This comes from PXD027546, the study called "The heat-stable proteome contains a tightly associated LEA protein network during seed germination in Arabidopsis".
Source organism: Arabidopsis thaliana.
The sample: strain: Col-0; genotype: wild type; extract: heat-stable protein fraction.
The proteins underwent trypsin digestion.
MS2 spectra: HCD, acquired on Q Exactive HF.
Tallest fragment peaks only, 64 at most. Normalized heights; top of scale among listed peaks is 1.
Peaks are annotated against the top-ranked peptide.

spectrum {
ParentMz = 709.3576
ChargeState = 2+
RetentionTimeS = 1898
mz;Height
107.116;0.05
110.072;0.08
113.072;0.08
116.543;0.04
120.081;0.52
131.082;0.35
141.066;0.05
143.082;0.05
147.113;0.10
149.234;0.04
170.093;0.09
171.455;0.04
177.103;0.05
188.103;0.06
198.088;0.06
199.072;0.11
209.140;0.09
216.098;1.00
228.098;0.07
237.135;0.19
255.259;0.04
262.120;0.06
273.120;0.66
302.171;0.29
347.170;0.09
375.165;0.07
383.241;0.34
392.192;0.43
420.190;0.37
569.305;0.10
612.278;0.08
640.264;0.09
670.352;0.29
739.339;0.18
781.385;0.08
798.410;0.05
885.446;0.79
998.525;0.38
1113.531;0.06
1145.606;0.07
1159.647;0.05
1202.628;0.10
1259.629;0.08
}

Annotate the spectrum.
{"H immonium": 110.072, "F immonium": 120.081, "a1": 131.082, "y1": 147.113, "a2": 188.103, "b2-H2O": 198.088, "internal HV-CO": 209.140, "b2": 216.098, "internal HV": 237.135, "internal GGF": 262.120, "b3": 273.120, "y3": 383.241, "a4": 392.192, "b4": 420.190, "y5": 569.305, "y6": 670.352, "y7-NH3": 781.385, "y7": 798.410, "y8": 885.446, "y9": 998.525, "y10": 1145.606, "y11": 1202.628, "y12": 1259.629}

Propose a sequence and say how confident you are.
[Carbamidomethyl]-TGGFLSQTGEHVK (prob. 90%)

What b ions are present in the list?
b2, b3 and b4.

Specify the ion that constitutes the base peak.
m/z 216.098 corresponds to b2, i.e. the first 2 residues (TG), charge 1+.